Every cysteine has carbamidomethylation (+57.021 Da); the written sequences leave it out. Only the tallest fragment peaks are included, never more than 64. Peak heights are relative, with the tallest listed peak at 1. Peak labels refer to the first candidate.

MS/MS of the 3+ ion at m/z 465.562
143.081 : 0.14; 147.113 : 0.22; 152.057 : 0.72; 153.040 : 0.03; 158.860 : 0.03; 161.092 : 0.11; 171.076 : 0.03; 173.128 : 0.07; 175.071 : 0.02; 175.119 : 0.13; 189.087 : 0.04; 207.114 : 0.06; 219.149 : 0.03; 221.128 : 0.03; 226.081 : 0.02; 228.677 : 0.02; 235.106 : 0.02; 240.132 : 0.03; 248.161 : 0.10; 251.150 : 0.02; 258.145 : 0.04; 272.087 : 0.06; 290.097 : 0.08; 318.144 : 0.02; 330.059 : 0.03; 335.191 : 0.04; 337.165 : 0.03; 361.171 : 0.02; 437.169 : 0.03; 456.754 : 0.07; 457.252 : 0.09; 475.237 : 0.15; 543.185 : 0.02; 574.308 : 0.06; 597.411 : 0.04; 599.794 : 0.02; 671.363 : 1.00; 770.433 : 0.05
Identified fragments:
- 161.092: a2
- 171.076: b2-H2O
- 175.071: SS internal
- 175.119: y1
- 189.087: b2
- 207.114: FS-CO internal
- 235.106: FS internal
- 272.087: SSD-H2O internal
- 290.097: SSD internal
- 318.144: b3-H2O
- 437.169: FSSD internal
- 475.237: y3
- 574.308: y4
- 671.363: y5
- 770.433: y6
Best candidate: STFSSDVPVYHR
Posterior probability: 99%
Mods: none
Calculated monoisotopic mass: 1393.6626 Da
Explained intensity: 50%
Backbone bonds with an ion: 6 of 11
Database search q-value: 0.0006
Protein's organism: Caenorhabditis elegans
Neutral mass: 1393.664 Da
Order not fixed by the main ion series: S1-T2, F3-D6, Y10-H11

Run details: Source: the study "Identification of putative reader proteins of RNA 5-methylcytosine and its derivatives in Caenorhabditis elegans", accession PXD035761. Taxonomy: Caenorhabditis elegans. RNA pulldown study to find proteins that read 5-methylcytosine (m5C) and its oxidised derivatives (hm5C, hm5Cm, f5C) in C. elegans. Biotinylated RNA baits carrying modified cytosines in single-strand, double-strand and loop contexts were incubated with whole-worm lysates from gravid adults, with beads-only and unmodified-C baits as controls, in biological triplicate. Sample details: material: whole worm lysate, RNA bait pulldown; time: gravid adult; medium: NGM plates with E. coli HB101. Digestion of the proteins employed trypsin. Spectra from Q Exactive. The software merged each recognised isotope cluster into one peak at charge 1.